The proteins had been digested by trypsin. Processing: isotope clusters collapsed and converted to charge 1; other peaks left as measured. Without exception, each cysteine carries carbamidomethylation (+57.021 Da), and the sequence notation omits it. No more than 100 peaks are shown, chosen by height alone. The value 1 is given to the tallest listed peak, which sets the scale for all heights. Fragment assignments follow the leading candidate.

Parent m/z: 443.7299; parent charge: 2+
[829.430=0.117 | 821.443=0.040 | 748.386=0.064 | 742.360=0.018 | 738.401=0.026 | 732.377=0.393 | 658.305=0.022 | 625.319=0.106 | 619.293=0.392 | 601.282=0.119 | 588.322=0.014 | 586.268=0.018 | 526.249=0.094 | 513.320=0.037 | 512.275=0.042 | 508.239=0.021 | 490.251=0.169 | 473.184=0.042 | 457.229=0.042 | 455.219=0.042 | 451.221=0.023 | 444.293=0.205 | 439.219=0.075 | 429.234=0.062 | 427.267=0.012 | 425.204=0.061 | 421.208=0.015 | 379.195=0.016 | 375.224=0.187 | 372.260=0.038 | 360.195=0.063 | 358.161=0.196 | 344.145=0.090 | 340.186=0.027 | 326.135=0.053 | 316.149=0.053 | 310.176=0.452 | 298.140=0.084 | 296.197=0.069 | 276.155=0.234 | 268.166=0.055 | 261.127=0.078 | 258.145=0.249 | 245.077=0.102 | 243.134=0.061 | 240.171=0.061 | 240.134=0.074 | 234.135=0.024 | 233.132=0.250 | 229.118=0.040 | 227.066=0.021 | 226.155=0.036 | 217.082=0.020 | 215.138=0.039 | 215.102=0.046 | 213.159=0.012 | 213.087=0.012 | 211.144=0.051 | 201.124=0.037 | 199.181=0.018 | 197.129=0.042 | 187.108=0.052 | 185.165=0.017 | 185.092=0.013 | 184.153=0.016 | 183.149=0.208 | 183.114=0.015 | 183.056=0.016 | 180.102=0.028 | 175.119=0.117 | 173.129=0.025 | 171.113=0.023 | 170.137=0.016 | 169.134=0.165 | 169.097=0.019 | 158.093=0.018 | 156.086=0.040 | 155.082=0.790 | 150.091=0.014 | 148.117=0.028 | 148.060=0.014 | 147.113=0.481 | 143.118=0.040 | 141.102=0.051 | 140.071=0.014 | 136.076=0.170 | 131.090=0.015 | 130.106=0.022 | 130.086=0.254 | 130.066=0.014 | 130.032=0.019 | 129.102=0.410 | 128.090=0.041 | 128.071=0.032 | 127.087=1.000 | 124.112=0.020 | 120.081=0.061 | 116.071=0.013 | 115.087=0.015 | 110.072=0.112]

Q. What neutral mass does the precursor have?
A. The m/z less the proton mass (1.00728), all multiplied by 2, is 885.445 Da.

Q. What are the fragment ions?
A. y1 +K 147.113, y2 +E 276.155, y3 +V 375.224, y4 +D 490.251, y5 +E 619.293, y6 +I 732.377, y7 +P 829.430, b2 +GP 155.082, b3 +I 268.166, y1-H2O 129.102, y1-NH3 130.086, y2-H2O 258.145, y5-H2O 601.282, b4-H2O 379.195, a2 127.087, a3 240.171, PI-CO internal 183.149, DV-CO internal 187.108, VE-CO internal 201.124, PI internal 211.144, DV internal 215.102, IE-CO internal 215.138, ED-CO internal 217.082, ED-H2O internal 227.066, VE internal 229.118, IE internal 243.134, ED internal 245.077, EDV-H2O internal 326.135, PIE internal 340.186, EDV internal 344.145, IED internal 358.161, IEDV internal 457.229, a2 iso1 128.090, y1-NH3 iso1 131.090, y1 iso1 148.117, b2 iso1 156.086, PI-CO internal iso1 184.153

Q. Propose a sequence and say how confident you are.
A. GPIEDVEK - 0.99

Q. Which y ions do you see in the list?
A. y1, y2, y3, y4, y5, y6 and y7.

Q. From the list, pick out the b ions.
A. b2 and b3.